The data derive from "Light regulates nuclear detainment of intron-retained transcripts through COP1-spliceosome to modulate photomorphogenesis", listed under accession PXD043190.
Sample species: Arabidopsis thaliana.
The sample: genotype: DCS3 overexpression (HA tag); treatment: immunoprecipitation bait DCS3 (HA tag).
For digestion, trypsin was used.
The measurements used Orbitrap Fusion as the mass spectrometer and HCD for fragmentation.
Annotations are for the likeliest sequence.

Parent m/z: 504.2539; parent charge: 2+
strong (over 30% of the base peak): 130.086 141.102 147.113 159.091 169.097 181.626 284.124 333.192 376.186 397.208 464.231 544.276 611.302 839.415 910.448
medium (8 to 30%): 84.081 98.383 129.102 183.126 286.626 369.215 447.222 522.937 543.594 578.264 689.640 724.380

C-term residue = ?
Lysine, written K.

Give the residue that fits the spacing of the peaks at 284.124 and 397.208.
Taking the difference yields 113.084, in agreement with leucine or isoleucine (L/I), residue mass 113.084.

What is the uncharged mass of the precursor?
From (m/z − 1.00728) × 2 we get 1006.493 Da.

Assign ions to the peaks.
* 84.081 = Imm-K-NH3
* 129.102 = y(1)-H2O
* 130.086 = y(1)-NH3
* 141.102 = a(2)
* 147.113 = y(1)
* 159.091 = Imm-W
* 169.097 = b(2)
* 284.124 = b(3)
* 333.192 = y(2)
* 369.215 = a(4)
* 376.186 = DIF internal
* 397.208 = b(4)
* 447.222 = ADIF internal
* 464.231 = y(3)
* 544.276 = b(5)
* 611.302 = y(4)
* 724.380 = y(5)
* 839.415 = y(6)
* 910.448 = y(7)

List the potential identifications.
PADIFMWK 99%